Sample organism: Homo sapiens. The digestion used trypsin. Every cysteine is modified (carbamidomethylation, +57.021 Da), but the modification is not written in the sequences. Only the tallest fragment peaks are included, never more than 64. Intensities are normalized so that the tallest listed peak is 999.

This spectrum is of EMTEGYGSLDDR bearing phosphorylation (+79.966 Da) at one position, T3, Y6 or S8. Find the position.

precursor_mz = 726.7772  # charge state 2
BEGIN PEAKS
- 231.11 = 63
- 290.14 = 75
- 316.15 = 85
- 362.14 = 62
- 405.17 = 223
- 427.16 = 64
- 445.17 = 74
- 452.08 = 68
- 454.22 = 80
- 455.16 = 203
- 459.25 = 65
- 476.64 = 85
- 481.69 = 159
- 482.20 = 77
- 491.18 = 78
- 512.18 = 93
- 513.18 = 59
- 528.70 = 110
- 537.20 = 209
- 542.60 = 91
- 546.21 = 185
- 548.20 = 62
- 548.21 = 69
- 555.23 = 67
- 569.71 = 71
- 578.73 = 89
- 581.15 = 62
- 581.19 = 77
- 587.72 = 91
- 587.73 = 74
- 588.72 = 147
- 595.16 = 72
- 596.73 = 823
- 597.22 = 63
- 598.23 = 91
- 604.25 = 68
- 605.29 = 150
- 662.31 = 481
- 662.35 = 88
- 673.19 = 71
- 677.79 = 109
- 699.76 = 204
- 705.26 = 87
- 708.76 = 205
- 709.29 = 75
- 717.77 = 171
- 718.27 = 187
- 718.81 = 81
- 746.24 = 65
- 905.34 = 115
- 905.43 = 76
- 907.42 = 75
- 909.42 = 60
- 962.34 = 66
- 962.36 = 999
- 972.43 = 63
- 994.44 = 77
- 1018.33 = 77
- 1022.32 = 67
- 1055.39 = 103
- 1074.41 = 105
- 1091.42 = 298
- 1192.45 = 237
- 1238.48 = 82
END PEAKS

The site of modification is Y6; the peptide is EMTEGY(ph)GSLDDR. Localization to Y6 is in line with y5 at 605.29 and y6 at 662.31; localization to S8 is not. Supporting ion data: y9^2 at 546.21, y8 at 962.36 and y9 at 1091.42. Fit: Y6, not T3.

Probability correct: 0.90
Peak identities: {"y2": 290.14, "b3": 362.14, "y3": 405.17, "y8^2": 481.69, "b4": 491.18, "y9-H2O^2": 537.20, "y9^2": 546.21, "b5": 548.20, "y10-H2O^2": 587.72, "y10^2": 596.73, "y5": 605.29, "y6": 662.31, "prec-H3PO4^2": 677.79, "prec-H2O^2": 717.77, "prec-NH3^2": 718.27, "y7": 905.34, "y8": 962.36, "y9": 1091.42, "y10": 1192.45}